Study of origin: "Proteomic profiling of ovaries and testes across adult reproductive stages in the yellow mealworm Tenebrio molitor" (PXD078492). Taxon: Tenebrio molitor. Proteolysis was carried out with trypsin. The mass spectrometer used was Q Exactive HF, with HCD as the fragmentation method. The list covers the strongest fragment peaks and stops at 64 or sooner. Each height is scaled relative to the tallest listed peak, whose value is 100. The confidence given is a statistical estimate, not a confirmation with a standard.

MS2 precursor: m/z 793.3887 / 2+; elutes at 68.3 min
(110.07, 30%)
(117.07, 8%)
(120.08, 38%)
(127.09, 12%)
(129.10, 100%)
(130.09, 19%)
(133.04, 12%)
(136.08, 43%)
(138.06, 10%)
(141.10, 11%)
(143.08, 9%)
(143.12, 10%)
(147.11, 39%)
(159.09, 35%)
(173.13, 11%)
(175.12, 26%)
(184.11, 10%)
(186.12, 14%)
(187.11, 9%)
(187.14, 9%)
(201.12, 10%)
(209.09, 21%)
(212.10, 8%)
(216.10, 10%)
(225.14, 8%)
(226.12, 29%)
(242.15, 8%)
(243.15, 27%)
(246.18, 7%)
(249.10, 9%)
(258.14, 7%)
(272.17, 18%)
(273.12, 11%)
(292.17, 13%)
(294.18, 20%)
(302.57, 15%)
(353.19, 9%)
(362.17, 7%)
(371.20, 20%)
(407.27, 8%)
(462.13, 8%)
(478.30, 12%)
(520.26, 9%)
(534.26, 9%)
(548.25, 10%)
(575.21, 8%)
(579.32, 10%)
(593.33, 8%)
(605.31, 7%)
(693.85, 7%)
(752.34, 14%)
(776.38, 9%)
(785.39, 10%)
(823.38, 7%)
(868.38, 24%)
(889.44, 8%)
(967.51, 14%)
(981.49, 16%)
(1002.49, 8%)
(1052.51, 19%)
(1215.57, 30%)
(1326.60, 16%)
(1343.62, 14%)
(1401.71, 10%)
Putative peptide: NKQYAIC[Carbamidomethyl]DDALFK
How sure: very strong
PTMs: carbamidomethylation on C7; Molecular formula: C70H108N18O22S; Calculated monoisotopic mass: 1584.7606 Da; Precursor error: +1.4 ppm; Explained intensity: 52%; Bond coverage: 10 of 12; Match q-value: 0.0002
Ions assigned:
147.11  y1
294.18  y2
407.27  y3
478.30  y4
593.33  y5
868.38  y7
1052.51  y9
1215.57  y10
1343.62  y11
243.15  b2
371.20  b3
534.26  b4
605.31  b5
129.10  y1-H2O
130.09  y1-NH3
1326.60  y11-NH3
225.14  b2-H2O
226.12  b2-NH3
353.19  b3-H2O
462.13  internal-C[Carbamidomethyl]DDA
120.08  imm F
133.04  imm C(cam)
136.08  imm Y